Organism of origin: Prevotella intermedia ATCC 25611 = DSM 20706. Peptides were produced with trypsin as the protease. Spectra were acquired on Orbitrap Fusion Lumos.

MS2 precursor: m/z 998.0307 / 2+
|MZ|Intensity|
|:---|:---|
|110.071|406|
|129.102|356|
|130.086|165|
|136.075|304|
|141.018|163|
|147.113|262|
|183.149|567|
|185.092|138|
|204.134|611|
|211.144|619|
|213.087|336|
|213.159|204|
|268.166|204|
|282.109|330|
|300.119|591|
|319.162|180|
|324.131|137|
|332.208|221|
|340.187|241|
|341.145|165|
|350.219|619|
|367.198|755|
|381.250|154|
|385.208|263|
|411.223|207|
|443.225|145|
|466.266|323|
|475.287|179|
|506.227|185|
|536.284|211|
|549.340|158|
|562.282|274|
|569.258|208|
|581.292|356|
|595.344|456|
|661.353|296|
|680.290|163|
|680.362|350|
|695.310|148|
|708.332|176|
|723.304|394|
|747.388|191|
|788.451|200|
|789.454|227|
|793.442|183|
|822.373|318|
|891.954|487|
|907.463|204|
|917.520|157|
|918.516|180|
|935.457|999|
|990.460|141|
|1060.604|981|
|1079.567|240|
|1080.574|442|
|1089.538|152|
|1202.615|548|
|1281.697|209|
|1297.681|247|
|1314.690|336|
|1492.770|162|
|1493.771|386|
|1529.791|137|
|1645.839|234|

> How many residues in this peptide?
Residues: 19.

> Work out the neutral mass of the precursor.
1994.047 Da, obtained as 2 × (m/z − 1.00728).

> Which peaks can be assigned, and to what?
{"147.11": "y1 +K", "204.13": "y2 +G", "367.20": "y3 +Y", "466.27": "y4 +V", "581.29": "y5 +D", "680.36": "y6 +V", "793.44": "y7 +I", "1060.60": "y10 +PGL", "1645.84": "y16", "891.95": "y17 2+ +H", "213.16": "b2 +LV", "350.22": "b3 +H", "536.28": "b5 +GE", "708.33": "b7 +GD", "822.37": "b8 +N", "935.46": "b9 +L", "1089.54": "b11 +PG", "1202.62": "b12 +L", "1529.79": "b15 +IVD", "129.10": "y1-H2O", "130.09": "y1-NH3", "332.21": "b3-H2O", "1297.68": "b13-H2O", "907.46": "a9", "183.15": "int. LP-CO", "211.14": "int. LP", "268.17": "int. LPG", "324.13": "int. HGE", "381.25": "int. LPGL", "595.34": "int. PGLIVD", "110.07": "Imm-H", "136.08": "Imm-Y"}

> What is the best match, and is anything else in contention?
LVHGEGDNLPGLIVDVYGK
Probability correct: 99%
Next best: nothing close

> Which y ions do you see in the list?
y1, y2, y3, y4, y5, y6, y7, y10, y16 and y17.